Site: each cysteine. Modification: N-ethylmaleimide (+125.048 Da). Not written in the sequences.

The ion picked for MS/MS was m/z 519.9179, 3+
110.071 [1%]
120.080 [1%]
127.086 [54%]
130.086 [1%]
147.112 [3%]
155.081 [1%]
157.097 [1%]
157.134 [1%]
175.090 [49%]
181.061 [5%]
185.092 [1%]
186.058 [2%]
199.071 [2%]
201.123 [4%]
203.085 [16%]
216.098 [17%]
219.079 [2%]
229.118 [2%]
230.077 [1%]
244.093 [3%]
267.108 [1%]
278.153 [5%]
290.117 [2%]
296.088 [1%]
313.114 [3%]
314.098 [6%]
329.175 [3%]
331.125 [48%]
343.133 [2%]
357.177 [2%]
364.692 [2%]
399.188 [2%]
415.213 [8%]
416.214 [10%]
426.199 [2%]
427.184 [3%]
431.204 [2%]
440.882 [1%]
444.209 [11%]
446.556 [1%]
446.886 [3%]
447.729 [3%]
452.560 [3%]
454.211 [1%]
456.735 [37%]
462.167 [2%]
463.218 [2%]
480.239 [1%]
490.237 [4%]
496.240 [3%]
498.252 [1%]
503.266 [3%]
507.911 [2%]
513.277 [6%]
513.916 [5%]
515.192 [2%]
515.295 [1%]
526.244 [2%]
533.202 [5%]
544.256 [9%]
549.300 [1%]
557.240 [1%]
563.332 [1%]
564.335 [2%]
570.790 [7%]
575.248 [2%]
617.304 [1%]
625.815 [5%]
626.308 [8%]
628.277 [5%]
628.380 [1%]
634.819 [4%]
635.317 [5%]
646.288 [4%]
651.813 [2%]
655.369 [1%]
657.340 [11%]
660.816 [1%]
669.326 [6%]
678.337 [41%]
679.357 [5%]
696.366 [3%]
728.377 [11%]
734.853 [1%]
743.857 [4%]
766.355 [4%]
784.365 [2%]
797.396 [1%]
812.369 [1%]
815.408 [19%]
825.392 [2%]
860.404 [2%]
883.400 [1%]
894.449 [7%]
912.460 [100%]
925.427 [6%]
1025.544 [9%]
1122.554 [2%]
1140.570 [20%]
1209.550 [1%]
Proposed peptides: {"AMSQDLPSALEHMK": 0.99}
Error: -0.5 ppm
Backbone bonds with an ion: 13 of 13
Peaks accounted for: 147.112 (y(1)); 278.153 (y(2)); 415.213 (y(3)); 544.256 (y(4)); 657.340 (y(5)); 329.175 (y(5)²⁺); 728.377 (y(6)); 364.692 (y(6)²⁺); 815.408 (y(7)); 912.460 (y(8)); 456.735 (y(8)²⁺); 1025.544 (y(9)); 513.277 (y(9)²⁺); 1140.570 (y(10)); 570.790 (y(10)²⁺); 634.819 (y(11)²⁺); 678.337 (y(12)²⁺); 452.560 (y(12)³⁺); 743.857 (y(13)²⁺); 496.240 (y(13)³⁺); 203.085 (b(2)); 290.117 (b(3)); 533.202 (b(5)); 646.288 (b(6)); 130.086 (y(1)-NH3); 526.244 (y(4)-H2O); 797.396 (y(7)-H2O); 894.449 (y(8)-H2O); 447.729 (y(8)-H2O²⁺); 1122.554 (y(10)-H2O); 625.815 (y(11)-H2O²⁺); 626.308 (y(11)-NH3²⁺); 669.326 (y(12)-H2O²⁺); 734.853 (y(13)-H2O²⁺); 515.192 (b(5)-H2O); 628.277 (b(6)-H2O); 812.369 (b(8)-H2O); 883.400 (b(9)-H2O); 175.090 (a(2)); 513.916 (parent-H2O³⁺); 157.097 (internal PS-CO); 185.092 (internal PS); 201.123 (internal DL-CO); 216.098 (internal SQ); 219.079 (internal MS); 229.118 (internal DL); 244.093 (internal QD); 267.108 (internal EH); 313.114 (internal SQD-H2O); 331.125 (internal SQD); 357.177 (internal QDL); 444.209 (internal SQDL); 462.167 (internal MSQD); 635.317 (internal PSALEH); 110.071 (imm(H))

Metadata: The study's record names Yarrowia lipolytica and Rhodotorula toruloides. Enzyme used for proteolysis: trypsin. How were the ions fragmented? By HCD.